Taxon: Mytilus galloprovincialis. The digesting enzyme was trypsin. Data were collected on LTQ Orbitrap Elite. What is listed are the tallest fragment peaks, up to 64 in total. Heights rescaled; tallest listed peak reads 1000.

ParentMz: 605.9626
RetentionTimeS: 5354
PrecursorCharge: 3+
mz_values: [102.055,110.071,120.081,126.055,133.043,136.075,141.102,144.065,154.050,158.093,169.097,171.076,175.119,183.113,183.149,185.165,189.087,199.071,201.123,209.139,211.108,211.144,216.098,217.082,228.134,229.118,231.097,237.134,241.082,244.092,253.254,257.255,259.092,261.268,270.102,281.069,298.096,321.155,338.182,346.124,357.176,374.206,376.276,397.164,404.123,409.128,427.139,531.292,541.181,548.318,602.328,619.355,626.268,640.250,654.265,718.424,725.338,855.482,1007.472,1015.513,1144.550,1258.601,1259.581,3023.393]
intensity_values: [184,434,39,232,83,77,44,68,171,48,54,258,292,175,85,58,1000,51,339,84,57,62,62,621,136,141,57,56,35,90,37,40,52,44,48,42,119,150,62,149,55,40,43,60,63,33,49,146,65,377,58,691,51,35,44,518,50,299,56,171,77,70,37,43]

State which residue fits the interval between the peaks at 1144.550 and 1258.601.
With a residue mass of 114.043, asparagine (N) matches the gap of 114.051.

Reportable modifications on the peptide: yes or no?
Yes: carbamidomethylation on C8.

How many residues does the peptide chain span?
It contains 15 residues.

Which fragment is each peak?
m/z 175.12: y1+
m/z 338.18: y2+
m/z 548.32: y4+
m/z 619.36: y5+
m/z 718.42: y6+
m/z 855.48: y7+
m/z 1015.51: y8+
m/z 1144.55: y9+
m/z 1258.60: y10+
m/z 217.08: b2+
m/z 346.12: b3+
m/z 158.09: y1-NH3+
m/z 321.16: y2-NH3+
m/z 531.29: y4-NH3+
m/z 602.33: y5-NH3+
m/z 199.07: b2-H2O+
m/z 626.27: b11-NH3++
m/z 189.09: a2+
m/z 141.10: internal AP-CO
m/z 169.10: internal AP
m/z 183.15: internal PI-CO
m/z 201.12: internal EV-CO
m/z 209.14: internal HV-CO
m/z 211.11: internal EV-H2O
m/z 211.14: internal PI
m/z 216.10: internal NE-CO
m/z 228.13: internal LN
m/z 229.12: internal EV
m/z 231.10: internal EE-CO
m/z 237.13: internal HV
m/z 241.08: internal EE-H2O
m/z 244.09: internal NE
m/z 259.09: internal EE
m/z 270.10: internal C(cam)H-CO
m/z 298.10: internal C(cam)H
m/z 357.18: internal LNE
m/z 374.21: internal PIY
m/z 397.16: internal C(cam)HV
m/z 404.12: internal NEC(cam)
m/z 409.13: internal EC(cam)H-H2O
m/z 427.14: internal EC(cam)H
m/z 541.18: internal NEC(cam)H
m/z 102.06: Imm-E
m/z 110.07: Imm-H
m/z 133.04: Imm-C(cam)
m/z 136.08: Imm-Y

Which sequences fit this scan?
SEEVLNEC(cam)HVAPIYR
Confidence in the match: very high
Not ruled out: none

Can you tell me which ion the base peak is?
The annotation at m/z 189.087 is a2+, which stands for the first 2 residues (SE), charge 1+, minus CO.